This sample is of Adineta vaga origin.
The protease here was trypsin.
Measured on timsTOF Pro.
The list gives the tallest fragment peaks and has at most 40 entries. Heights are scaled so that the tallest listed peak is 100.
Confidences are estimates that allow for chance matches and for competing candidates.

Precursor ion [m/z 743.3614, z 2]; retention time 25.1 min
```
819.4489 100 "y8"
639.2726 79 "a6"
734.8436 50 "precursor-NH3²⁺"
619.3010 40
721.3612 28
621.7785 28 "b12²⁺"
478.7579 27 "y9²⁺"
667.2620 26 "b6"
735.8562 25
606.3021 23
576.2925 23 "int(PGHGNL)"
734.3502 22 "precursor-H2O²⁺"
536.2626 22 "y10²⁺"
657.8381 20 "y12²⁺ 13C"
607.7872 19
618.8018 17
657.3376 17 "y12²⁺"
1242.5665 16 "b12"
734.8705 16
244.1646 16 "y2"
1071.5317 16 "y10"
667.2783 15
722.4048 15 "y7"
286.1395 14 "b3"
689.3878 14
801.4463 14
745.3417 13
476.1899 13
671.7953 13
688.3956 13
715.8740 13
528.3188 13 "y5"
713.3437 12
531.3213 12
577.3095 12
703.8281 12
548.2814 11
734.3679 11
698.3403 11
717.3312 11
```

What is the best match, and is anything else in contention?
GDIEDHPGHGNLPK (99%)

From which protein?
Rieske domain-containing protein (XAT740_LOCUS34924, A0A815M520, Adineta ricciae), residues 350 to 363 (shared; other genes: 12).

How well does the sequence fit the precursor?
Error in ppm: +5.0 (calculated m/z 743.3577).